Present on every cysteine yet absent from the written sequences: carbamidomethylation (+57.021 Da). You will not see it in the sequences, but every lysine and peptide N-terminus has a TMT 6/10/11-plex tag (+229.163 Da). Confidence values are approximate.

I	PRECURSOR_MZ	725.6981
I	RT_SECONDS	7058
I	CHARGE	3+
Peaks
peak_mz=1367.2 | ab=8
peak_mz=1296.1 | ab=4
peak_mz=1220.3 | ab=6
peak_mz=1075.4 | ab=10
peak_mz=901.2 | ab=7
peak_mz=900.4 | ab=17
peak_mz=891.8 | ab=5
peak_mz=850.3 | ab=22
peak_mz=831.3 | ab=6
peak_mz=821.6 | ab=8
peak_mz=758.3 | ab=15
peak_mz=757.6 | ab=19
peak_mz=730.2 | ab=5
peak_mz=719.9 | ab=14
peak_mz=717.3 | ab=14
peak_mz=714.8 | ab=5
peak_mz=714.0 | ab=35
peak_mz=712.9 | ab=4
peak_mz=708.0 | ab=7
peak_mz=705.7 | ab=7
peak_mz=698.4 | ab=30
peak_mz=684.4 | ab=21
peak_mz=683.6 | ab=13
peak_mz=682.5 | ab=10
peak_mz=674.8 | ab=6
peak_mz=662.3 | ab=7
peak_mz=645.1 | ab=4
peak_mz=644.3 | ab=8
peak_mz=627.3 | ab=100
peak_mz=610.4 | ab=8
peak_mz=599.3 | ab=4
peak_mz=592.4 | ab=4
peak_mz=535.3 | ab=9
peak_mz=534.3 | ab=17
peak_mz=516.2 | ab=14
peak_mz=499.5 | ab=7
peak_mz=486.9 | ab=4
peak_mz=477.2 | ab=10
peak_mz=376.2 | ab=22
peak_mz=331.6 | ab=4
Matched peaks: 331.6 [y4 2+], 376.2 [y1], 477.2 [y2], 516.2 [y3-H2O], 534.3 [y3], 599.3 [b4], 610.4 [b10 2+], 644.3 [y4-H2O], 662.3 [y4], 674.8 [b11-H2O 2+], 683.6 [b11 2+], 719.9 [precursor-H2O 3+], 730.2 [b5], 757.6 [b12 2+], 821.6 [b13 2+], 831.3 [b6], 850.3 [b14 2+], 900.4 [b15 2+ or b7-H2O]
Match: PSQGMTSADDFFQGTK (90%)
Theoretical neutral mass: 2174.0720 Da; Precursor error: +0.2 ppm; Matched intensity: 39%; Backbone bonds with an ion: 9 of 15; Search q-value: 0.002; Measured neutral mass: 2174.072 Da

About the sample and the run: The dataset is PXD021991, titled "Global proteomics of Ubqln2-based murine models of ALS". Organisms in this study: Homo sapiens and Mus musculus. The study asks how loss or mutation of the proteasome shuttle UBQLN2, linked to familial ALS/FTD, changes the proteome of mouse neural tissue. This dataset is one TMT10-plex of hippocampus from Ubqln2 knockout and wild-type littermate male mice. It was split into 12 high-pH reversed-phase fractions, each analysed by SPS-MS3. Sample details: material: hippocampus; tmt channels: Ubqln2 knockout and wild type littermates mixed; method: TMT10-plex SPS-MS3, Orbitrap Fusion; fraction: 7. Protein digestion was performed with trypsin. These are CID spectra. Low-resolution MS/MS; allow 0.5 m/z on fragment masses.